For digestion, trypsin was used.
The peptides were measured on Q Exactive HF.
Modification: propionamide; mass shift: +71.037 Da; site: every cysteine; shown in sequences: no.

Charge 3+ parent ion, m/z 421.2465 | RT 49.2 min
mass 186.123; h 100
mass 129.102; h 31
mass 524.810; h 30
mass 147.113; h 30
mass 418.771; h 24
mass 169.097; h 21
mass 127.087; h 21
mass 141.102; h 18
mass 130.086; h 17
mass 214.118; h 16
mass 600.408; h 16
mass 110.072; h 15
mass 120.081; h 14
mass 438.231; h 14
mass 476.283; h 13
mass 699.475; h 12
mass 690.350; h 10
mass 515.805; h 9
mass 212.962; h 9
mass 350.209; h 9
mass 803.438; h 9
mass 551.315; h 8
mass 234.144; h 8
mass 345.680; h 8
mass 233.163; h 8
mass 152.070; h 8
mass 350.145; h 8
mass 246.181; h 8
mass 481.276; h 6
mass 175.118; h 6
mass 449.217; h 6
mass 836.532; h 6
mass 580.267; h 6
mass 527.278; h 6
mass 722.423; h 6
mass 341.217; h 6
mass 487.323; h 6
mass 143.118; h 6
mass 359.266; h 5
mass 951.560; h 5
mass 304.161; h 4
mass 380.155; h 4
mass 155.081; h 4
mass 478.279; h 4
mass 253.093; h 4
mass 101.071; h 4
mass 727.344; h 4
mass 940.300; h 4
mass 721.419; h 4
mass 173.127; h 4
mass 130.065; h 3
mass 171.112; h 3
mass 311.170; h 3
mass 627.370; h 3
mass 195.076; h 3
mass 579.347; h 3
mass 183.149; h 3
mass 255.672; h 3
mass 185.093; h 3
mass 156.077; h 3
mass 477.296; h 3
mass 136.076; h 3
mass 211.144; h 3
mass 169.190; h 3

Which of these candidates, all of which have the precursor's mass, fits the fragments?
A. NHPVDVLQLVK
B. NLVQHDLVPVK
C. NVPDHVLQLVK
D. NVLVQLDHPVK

The answer is NVPDHVLQLVK, option C. Per candidate, the matched b and y ions number 6 for A, 2 for B, 13 for C and 4 for D.

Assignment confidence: 99%
Assignments: imm Q (101.071); imm H (110.072); y1-18 (129.102); y1-17 (130.086); y1 (147.113); a2 (186.123); b2 (214.118); y2 (246.181); internal DH (253.093); b3 (311.170); internal VLQ (341.217); internal PDH (350.145); y9^3 (350.209); y3 (359.266); y7^2 (418.771); internal VPDH (449.217); y8^2 (476.283); internal HVLQ (478.279); y4 (487.323); y9-18^2 (515.805); y9^2 (524.810); y5 (600.408); y6 (699.475); y7 (836.532); y8 (951.560)